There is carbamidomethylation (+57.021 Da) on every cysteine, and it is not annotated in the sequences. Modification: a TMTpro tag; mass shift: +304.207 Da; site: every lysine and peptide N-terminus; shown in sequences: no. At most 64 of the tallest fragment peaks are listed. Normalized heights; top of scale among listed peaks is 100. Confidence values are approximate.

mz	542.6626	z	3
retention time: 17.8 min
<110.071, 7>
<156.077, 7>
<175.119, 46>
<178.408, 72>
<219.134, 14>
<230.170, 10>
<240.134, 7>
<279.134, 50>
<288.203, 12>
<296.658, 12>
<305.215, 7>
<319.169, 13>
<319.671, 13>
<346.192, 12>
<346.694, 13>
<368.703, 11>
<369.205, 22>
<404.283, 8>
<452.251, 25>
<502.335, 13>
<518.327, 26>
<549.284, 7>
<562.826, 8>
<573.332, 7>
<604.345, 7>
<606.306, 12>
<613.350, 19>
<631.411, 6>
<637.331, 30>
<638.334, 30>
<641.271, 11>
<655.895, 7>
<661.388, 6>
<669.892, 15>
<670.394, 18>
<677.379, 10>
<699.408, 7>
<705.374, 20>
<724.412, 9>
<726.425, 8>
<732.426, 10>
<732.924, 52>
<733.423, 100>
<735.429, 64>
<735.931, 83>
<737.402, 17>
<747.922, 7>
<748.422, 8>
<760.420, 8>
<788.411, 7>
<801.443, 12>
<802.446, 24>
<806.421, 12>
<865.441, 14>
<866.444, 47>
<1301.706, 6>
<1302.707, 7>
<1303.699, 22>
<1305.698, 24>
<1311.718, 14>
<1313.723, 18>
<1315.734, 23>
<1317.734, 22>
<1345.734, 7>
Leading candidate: KEEETLLR
How sure: good
Runners-up: none found
Monoisotopic mass: 1624.9645 Da
Mass error: +0.9 ppm
Cleavages seen: 5 of 7
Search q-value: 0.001
Protein: snRNA-activating protein complex subunit 5 (SNAPC5, O75971)
Protein positions: 10-17
Species: Homo sapiens
Observed mass: 1624.966 Da
Order not shown by the fragments: K1-E2
Interpreted peaks: 175.119 = y1, 288.203 = y2, 502.335 = y4, 760.420 = y6, 562.826 = b4^2+, 613.350 = b5^2+, 669.892 = b6^2+, 604.345 = b5-H2O^2+, 305.215 = tag ion, 670.394 = b6^2+ 13C

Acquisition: Source organism: Homo sapiens. Sample conditions: strain: HCT116; material: cell lysate; extract: soluble fraction after 48-58 °C heat gradient; multiplexed treatments: water control, O-acetyl-ADP-ribose, ADP-ribose, nicotinamide, NAD, AMP (1 mM each). Proteins were digested with trypsin. The fragmentation method was HCD, and the measurements were made on Orbitrap Fusion Lumos.